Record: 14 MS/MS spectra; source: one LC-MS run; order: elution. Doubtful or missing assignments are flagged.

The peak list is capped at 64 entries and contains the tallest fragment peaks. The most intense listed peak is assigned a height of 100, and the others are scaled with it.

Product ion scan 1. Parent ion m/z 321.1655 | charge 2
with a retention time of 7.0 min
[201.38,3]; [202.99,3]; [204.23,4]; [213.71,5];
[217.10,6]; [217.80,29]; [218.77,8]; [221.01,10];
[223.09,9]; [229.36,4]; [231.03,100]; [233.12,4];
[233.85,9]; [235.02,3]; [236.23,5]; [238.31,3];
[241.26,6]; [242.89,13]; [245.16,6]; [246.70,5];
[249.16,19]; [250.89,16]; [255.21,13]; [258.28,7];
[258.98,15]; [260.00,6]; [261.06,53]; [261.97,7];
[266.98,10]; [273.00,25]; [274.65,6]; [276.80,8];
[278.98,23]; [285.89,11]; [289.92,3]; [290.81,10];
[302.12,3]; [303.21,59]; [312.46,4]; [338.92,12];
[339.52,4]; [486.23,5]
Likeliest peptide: no confident match

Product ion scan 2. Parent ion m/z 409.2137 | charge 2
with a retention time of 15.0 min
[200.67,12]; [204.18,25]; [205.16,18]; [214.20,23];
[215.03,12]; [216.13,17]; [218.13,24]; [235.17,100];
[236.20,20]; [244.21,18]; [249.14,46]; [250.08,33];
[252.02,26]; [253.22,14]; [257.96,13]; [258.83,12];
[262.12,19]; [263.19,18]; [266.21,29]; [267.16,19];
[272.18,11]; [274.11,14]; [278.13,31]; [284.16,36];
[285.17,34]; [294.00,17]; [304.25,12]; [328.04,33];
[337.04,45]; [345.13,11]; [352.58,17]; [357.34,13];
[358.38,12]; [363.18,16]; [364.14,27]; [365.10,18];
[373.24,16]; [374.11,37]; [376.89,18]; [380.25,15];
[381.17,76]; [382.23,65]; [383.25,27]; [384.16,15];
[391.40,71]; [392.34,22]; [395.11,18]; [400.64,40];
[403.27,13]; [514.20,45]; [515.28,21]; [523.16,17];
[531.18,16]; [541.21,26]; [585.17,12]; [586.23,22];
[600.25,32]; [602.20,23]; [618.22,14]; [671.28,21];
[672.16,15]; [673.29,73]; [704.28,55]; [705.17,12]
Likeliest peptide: unassigned

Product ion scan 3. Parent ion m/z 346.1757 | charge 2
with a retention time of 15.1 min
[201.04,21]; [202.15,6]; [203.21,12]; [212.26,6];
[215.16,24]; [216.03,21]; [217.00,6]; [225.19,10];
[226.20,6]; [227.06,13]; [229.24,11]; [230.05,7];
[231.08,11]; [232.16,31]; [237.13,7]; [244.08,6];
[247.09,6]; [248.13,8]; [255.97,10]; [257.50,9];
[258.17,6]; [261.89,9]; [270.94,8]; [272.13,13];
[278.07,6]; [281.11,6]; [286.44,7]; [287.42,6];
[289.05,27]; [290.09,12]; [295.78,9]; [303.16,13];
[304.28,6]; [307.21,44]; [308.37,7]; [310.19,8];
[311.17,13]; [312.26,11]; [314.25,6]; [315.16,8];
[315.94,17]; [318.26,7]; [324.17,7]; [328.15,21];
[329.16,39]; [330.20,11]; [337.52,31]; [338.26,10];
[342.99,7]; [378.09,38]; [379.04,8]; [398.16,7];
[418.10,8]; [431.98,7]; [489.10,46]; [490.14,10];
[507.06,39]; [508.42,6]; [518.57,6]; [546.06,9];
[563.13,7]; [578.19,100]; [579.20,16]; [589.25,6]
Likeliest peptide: not identified

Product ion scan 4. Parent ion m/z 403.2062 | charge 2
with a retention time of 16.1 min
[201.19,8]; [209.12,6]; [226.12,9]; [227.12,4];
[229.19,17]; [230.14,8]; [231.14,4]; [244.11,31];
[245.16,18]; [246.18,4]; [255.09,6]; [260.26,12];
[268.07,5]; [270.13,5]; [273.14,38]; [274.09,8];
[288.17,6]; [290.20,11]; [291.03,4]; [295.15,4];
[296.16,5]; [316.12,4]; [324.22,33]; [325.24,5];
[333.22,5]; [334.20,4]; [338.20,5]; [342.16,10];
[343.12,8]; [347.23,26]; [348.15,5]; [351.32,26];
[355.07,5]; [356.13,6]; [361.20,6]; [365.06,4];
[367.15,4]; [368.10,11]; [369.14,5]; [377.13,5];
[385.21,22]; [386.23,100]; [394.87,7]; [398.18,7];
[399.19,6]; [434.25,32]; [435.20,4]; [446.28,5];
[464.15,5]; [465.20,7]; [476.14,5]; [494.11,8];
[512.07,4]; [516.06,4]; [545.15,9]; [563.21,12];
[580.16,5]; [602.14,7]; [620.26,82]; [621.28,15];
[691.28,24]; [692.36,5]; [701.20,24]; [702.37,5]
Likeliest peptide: NAGESSLK
How sure: highly likely, 95%
Alternative assignments: n/a
Modified residues: none | Bond coverage: 6 of 7 | Protein: 2-hydroxy-3-keto-5-methylthiopentenyl-1-phosphate phosphatase (mtnX, O31667)
Fragment matches:
y(2): 260.26
y(3): 347.23
y(4): 434.25
y(5): 563.21
y(6): 620.26
y(7): 691.28
y(5)-H2O++: 273.14
b(3)-NH3: 226.12
b(4)-NH3: 355.07
y(4) M+1: 435.20
y(6) M+1: 621.28
y(7) M+1: 692.36

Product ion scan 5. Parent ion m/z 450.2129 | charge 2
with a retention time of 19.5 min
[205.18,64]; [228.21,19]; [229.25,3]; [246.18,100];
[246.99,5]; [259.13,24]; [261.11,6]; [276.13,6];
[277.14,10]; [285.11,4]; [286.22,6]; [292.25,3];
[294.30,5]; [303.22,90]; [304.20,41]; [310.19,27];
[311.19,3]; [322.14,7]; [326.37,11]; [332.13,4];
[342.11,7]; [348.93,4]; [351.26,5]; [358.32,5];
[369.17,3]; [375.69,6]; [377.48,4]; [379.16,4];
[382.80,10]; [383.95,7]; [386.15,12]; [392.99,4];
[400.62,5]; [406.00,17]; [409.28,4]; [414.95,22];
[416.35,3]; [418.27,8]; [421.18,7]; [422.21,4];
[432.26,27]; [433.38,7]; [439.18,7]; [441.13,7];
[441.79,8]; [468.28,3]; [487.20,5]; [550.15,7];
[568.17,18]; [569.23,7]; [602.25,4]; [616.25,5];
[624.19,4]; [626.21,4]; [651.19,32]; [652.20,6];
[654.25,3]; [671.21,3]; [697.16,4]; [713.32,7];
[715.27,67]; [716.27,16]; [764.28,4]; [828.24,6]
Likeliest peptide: ALM[Oxidation]EEYK
How sure: more likely than not, 80%
Alternative assignments: n/a
Fragment matches:
y(2): 310.19
y(3): 439.18
y(4): 568.17
y(5): 715.27
y(6)++: 414.95
b(3): 332.13
y(3)-H2O: 421.18
y(4)-H2O: 550.15
y(4) M+1: 569.23
y(5) M+1: 716.27

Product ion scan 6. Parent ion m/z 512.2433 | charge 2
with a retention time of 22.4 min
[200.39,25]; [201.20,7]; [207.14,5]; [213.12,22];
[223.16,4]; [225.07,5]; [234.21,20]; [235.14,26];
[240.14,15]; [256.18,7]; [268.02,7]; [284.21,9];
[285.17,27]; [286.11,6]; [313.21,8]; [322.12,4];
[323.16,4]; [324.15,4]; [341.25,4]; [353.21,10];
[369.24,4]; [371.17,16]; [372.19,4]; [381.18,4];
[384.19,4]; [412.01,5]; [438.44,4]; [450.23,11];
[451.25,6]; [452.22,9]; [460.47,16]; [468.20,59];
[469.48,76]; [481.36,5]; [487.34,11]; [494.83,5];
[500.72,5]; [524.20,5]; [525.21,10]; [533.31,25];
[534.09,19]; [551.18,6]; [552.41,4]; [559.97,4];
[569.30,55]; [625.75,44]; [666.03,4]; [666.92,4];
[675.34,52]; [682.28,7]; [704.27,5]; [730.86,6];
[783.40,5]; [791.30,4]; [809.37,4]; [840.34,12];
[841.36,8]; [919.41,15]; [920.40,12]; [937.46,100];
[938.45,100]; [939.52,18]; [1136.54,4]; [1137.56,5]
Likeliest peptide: unassigned

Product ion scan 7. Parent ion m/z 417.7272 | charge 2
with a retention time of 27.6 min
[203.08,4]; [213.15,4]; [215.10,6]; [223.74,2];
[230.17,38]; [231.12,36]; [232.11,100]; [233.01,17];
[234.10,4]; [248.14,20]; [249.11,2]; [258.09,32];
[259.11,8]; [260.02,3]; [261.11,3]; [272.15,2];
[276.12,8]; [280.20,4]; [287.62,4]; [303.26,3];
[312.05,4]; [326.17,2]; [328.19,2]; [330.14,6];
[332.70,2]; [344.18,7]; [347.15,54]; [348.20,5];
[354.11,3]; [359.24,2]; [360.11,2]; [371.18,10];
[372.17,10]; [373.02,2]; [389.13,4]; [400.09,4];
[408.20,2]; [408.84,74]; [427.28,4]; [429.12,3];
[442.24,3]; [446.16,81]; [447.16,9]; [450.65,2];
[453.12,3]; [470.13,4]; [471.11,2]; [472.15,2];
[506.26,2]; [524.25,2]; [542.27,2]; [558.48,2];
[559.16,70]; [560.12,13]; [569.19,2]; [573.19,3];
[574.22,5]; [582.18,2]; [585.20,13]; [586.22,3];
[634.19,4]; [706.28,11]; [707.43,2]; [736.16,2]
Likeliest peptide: QFIVDGR
How sure: highly likely, 90%
Alternative assignments: n/a
Modified residues: none | Bond coverage: 5 of 6 | Protein: Cell division protein FtsA (ftsA, P28264)
Fragment matches:
y(2): 232.11
y(3): 347.15
y(4): 446.16
y(5): 559.16
y(6): 706.28
b(2): 276.12
b(3): 389.13
y(3)-NH3: 330.14
y(4)-NH3: 429.12
b(2)-H2O: 258.09
b(3)-H2O: 371.18
b(3)-NH3: 372.17
b(5)-H2O: 585.20
a(2): 248.14
parent-H2O++: 408.84
b(3)-NH3 M+1: 373.02
y(4) M+1: 447.16
y(5) M+1: 560.12
y(6) M+1: 707.43

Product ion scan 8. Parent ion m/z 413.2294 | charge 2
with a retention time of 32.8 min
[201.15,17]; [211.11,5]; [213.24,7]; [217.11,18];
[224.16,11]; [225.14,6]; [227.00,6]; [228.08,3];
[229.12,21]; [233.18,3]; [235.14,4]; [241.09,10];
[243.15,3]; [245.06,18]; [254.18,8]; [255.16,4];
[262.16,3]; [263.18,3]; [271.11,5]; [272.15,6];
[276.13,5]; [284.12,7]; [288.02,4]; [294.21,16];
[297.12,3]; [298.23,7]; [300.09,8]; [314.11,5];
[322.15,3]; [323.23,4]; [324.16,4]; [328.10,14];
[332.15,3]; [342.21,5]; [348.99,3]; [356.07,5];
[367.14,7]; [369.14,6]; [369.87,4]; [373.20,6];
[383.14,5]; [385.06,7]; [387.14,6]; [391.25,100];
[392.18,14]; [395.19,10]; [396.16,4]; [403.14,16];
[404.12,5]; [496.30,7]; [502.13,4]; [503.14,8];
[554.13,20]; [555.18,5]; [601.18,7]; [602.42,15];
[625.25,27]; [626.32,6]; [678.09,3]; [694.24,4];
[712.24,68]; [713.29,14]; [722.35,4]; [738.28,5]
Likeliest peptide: LSAYPFK
How sure: highly likely, 85%
Alternative assignments: n/a
Modified residues: none | Bond coverage: 5 of 6 | Protein: Glucose-1-phosphate adenylyltransferase (glgC, P39122)
Fragment matches:
y(2): 294.21
y(3): 391.25
y(4): 554.13
y(5): 625.25
y(6): 712.24
b(2): 201.15
b(3): 272.15
y(3)-H2O: 373.20
b(3)-H2O: 254.18
y(3) M+1: 392.18
y(4) M+1: 555.18
y(5) M+1: 626.32
y(6) M+1: 713.29

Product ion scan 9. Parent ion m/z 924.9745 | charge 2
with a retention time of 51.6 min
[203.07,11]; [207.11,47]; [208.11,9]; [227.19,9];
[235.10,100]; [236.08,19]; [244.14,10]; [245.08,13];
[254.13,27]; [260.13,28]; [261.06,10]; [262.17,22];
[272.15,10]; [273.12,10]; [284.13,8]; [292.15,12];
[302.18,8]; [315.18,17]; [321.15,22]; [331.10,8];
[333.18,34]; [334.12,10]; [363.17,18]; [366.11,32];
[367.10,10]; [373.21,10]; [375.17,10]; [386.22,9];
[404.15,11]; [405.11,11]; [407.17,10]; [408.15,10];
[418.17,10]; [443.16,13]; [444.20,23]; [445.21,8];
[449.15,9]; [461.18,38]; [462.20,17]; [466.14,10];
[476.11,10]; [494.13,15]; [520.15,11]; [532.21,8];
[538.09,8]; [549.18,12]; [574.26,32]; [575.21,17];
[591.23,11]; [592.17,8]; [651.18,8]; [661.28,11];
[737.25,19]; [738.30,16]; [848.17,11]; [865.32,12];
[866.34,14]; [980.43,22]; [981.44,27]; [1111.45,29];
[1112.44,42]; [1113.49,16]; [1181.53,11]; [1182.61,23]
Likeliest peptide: LSALGPEPFYIAADAADK
How sure: highly likely, 90%
Alternative assignments: n/a
Modified residues: none | Bond coverage: 6 of 17 | Protein: Polyketide synthase PksM (pksM, P40872)
Fragment matches:
y(2): 262.17
y(3): 333.18
y(4): 404.15
y(7): 661.28
y(11): 1181.53
b(3): 272.15
y(2)-NH3: 245.08
y(3)-H2O: 315.18
y(4)-H2O: 386.22
b(3)-H2O: 254.13
b(7)-NH3: 651.18
a(3) or y(2)-H2O: 244.14

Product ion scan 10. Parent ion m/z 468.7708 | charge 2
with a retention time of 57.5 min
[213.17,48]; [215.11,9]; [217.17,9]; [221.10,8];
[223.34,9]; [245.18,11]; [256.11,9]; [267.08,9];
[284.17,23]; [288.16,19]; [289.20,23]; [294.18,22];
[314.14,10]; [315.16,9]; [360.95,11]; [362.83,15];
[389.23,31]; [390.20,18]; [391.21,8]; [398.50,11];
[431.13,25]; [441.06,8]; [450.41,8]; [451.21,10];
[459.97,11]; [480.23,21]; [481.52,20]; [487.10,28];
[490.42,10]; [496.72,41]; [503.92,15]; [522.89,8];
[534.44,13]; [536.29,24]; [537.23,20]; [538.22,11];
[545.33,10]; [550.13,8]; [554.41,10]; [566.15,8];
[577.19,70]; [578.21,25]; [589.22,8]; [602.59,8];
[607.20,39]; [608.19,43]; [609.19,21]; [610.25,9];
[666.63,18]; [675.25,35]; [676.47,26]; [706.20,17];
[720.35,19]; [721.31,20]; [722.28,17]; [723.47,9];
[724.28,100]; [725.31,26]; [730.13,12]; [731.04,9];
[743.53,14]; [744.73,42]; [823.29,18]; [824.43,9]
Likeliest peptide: LVFPWFK
How sure: highly likely, 85%
Alternative assignments: n/a
Modified residues: none | Bond coverage: 4 of 6 | Protein: Uncharacterized protein YeaD (yeaD, P94475)
Fragment matches:
y(2): 294.18
y(3): 480.23
y(4): 577.19
y(5): 724.28
y(5)++: 362.83
b(2): 213.17
parent-H2O++: 459.97
y(4) M+1: 578.21
y(5) M+1: 725.31

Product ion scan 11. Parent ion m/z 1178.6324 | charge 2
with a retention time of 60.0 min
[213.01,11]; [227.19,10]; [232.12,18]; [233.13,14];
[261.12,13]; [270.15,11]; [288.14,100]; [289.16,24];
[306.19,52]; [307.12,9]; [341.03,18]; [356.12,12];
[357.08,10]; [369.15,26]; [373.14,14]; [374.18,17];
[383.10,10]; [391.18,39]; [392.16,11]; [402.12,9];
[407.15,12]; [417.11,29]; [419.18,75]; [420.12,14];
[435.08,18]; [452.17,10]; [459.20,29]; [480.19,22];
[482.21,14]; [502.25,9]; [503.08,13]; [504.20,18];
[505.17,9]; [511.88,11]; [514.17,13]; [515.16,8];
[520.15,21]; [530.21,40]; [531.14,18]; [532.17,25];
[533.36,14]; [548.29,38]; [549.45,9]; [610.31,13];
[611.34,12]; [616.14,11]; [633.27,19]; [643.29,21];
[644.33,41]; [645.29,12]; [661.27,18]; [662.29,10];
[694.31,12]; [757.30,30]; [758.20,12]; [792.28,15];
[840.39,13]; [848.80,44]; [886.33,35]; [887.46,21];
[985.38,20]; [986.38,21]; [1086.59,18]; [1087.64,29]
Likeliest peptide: no reliable match

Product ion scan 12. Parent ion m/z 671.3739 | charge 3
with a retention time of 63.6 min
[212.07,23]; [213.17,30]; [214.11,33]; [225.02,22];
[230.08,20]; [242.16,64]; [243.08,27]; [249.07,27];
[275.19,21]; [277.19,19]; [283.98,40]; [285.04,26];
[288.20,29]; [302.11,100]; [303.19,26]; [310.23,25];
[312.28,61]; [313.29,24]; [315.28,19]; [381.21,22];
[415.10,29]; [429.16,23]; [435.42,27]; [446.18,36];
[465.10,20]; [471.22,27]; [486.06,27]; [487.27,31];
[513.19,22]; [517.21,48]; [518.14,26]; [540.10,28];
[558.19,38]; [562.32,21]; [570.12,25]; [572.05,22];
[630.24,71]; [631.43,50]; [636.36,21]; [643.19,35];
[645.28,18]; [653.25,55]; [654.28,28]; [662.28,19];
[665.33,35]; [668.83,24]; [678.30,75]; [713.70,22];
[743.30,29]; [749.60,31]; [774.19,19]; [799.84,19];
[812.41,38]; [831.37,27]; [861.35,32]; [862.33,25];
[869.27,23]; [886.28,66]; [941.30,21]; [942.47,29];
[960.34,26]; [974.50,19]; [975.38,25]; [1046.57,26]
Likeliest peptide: QIFDIHGLDTQIIAASIR via the M+1 peak
How sure: less likely, 35%
Alternative assignments: QTNNEKILDIVNQLIEK [less likely, 15%]
Fragment matches, assuming the first:
y(2): 288.20
y(4): 446.18
y(5): 517.21
y(6): 630.24
y(7): 743.30
y(9)++: 487.27
y(15)++: 812.41
y(17)++: 942.47
b(2): 242.16
y(4)-NH3: 429.16
b(2)-NH3: 225.02
b(4)-H2O: 486.06
a(2): 214.11
parent-H2O+++: 665.33

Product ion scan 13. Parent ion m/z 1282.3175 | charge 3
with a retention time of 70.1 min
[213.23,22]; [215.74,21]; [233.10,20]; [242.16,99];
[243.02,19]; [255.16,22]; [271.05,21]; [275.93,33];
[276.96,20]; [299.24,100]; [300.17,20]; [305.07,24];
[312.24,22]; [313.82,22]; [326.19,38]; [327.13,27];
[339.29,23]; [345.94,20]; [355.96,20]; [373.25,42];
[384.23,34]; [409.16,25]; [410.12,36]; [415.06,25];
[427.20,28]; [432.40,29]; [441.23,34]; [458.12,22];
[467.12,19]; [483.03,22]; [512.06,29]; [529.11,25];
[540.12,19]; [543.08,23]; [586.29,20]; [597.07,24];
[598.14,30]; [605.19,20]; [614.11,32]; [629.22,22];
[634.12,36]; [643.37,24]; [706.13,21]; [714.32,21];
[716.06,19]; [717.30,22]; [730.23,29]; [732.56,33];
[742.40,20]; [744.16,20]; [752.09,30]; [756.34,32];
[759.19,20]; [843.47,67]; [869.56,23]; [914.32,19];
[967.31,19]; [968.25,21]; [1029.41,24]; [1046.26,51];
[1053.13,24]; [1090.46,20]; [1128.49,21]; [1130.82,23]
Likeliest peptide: no confident match

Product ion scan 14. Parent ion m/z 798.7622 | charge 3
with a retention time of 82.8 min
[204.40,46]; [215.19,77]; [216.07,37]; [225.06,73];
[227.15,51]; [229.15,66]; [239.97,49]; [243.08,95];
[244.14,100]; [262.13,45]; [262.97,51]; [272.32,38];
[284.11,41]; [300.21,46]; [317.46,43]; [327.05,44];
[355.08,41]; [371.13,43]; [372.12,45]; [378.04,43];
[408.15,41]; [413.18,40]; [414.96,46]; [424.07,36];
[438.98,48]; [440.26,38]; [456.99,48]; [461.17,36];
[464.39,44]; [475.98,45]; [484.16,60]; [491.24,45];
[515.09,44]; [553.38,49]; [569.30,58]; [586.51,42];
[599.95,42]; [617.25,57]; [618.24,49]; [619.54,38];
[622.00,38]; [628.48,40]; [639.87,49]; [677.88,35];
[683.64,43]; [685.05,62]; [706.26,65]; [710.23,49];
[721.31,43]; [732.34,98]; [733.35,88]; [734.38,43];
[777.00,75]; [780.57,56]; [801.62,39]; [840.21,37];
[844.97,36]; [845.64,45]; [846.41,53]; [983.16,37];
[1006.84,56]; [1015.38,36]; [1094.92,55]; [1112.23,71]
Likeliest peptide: none found

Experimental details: Taxonomy: Bacillus subtilis subsp. subtilis NCIB 3610 = ATCC 6051 = DSM 10. The protease here was trypsin. Peptide fragmentation: HCD. Fragments were measured at unit resolution, so match them within 0.5 m/z.